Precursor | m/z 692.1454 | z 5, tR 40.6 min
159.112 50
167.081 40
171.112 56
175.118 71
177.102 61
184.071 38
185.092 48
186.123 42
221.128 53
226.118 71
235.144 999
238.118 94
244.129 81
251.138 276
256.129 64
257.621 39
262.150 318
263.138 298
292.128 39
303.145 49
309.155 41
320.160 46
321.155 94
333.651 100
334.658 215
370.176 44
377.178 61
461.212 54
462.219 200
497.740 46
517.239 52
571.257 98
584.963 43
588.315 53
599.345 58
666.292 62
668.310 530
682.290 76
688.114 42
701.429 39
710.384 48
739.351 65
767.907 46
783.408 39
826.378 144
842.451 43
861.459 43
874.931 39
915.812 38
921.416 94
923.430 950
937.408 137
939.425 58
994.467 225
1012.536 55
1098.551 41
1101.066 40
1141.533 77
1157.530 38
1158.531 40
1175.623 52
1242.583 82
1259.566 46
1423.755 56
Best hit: unassigned
Measured neutral mass: 3455.691 Da

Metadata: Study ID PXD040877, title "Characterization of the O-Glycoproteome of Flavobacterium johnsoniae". Organism: Flavobacterium johnsoniae UW101. Recorded for this sample: strain: UW101; extract: SDS-PAGE gel bands, trypsin digest. Proteins were subjected to digestion with trypsin. The instrument was Orbitrap Fusion Lumos.